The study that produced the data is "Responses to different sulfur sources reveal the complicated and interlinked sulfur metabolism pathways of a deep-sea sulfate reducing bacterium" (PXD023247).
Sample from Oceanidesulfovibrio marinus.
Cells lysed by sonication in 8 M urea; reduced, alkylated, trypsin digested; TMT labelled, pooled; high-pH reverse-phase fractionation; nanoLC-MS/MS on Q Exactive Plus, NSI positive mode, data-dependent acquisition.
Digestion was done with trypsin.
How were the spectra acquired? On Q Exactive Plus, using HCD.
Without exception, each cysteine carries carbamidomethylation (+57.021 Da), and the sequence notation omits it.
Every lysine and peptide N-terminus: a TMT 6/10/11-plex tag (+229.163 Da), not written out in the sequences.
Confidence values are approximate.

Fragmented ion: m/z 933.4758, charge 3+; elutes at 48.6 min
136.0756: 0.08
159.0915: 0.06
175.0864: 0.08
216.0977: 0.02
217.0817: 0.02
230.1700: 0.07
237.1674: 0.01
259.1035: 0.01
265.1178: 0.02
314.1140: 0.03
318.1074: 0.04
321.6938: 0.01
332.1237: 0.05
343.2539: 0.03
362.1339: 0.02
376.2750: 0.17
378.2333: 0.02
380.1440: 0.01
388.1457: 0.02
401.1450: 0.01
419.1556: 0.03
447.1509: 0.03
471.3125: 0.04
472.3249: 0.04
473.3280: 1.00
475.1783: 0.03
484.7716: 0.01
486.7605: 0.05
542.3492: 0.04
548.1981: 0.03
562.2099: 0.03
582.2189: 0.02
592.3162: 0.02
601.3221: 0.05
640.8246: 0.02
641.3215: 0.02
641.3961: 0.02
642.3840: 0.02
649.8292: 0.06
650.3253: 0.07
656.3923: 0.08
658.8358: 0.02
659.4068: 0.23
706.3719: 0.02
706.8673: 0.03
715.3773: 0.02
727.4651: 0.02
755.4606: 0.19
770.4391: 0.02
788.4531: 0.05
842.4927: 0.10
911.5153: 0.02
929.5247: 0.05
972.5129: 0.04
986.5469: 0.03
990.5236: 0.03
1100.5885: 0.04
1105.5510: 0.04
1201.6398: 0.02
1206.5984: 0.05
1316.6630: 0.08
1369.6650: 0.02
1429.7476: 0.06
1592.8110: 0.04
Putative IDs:
1. LQANVSSGNTDLYTDW(ox)EWPK [0.90]
Modified residues: oxidation on W16
Monoisotopic mass: 2797.3965 Da
Mass error: +3.2 ppm
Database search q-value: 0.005
Protein match: Periplasmic [NiFe] hydrogenase large subunit (DQK91_07035, A0A6P1ZIP9)
Location: 435-454
Precursor neutral mass: 2797.406 Da
Peak identities: 473.33 [y(2)+]; 659.41 [y(3)+]; 755.46 [b(5)+]; 376.28 [y(1)+]; 842.49 [b(6)+]; 136.08 [immonium Y]; 1316.66 [b(11)+]; 656.39 [b(4)+]; 230.17 [cleaved tag]; 1429.75 [b(12)+]; 159.09 [immonium W]; 788.45 [y(4)+]; 1206.60 [y(7)+]; 486.76 [y(5)-H2O++]; 929.52 [b(7)+]; 332.12 [int. W(ox)E]; 1105.55 [y(6)+]; 471.31 [b(2)+]; 972.51 [y(5)-H2O+]; 318.11 [int. DW(ox)]; 542.35 [b(3)+]; 1100.59 [b(9)+]; 1592.81 [b(13)+]; 314.11 [int. W(ox)E-H2O]; 548.20 [int. TDW(ox)E]; 986.55 [b(8)+]; 419.16 [int. TDW(ox)]; 990.52 [y(5)+]; 343.25 [b(1)+]; 447.15 [int. DW(ox)E]; 1369.67 [y(8)+]; 217.08 [int. TD]; 265.12 [int. YT]; 727.47 [a(5)+]; 1201.64 [b(10)+]; 388.15 [int. GNTD]; 770.44 [y(4)-H2O+]; 216.10 [int. NT]; 641.40 [y(3)-H2O+]; 911.52 [b(7)-H2O+]; 362.13 [int. YTD-H2O]; 642.38 [y(3)-NH3+]; 582.22 [int. YTDW(ox)]; 401.15 [int. TDW(ox)-H2O]; 380.14 [int. YTD]; 321.69 [y(3)-NH3++]; 237.17 [y(2)++]; 259.10 [int. SGN]